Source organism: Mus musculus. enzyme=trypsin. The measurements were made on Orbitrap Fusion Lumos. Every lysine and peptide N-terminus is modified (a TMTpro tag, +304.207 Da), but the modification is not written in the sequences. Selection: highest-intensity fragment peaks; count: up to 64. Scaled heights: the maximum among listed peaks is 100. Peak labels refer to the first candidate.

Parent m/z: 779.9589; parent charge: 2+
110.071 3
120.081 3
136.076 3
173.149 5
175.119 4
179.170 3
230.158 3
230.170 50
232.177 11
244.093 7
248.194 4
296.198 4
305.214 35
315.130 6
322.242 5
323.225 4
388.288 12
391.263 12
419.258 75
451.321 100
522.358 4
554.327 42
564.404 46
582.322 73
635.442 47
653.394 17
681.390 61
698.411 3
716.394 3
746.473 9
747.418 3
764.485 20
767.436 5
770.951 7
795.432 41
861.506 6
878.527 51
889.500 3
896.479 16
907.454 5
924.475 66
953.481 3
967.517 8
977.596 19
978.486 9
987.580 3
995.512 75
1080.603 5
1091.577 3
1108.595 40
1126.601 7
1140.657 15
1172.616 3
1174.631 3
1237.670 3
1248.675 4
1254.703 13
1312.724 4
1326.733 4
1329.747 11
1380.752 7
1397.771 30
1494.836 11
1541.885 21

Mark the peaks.
451.321 is y1+, 564.404 is y2+, 635.442 is y3+, 764.485 is y4+, 878.527 is y5+, 977.596 is y6+, 1140.657 is y7+, 419.258 is b1+, 582.322 is b2+, 681.390 is b3+, 795.432 is b4+, 924.475 is b5+, 995.512 is b6+, 1108.595 is b7+, 746.473 is y4-H2O+, 861.506 is y5-NH3+, 907.454 is b5-NH3+, 978.486 is b6-NH3+, 1091.577 is b7-NH3+, 391.263 is a1+, 554.327 is a2+, 653.394 is a3+, 767.436 is a4+, 896.479 is a5+, 967.517 is a6+, 1080.603 is a7+, 770.951 is precursor-H2O++, 244.093 is int NE, 315.130 is int NEA, 136.076 is immonium Y, 305.214 is cleaved tag

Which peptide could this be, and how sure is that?
NYVNEALK
Probability correct: 0.99

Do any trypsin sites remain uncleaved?
No, none.

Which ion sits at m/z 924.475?
The ion at m/z 924.475 is b5+, corresponding to the first 5 residues (NYVNE), charge 1+.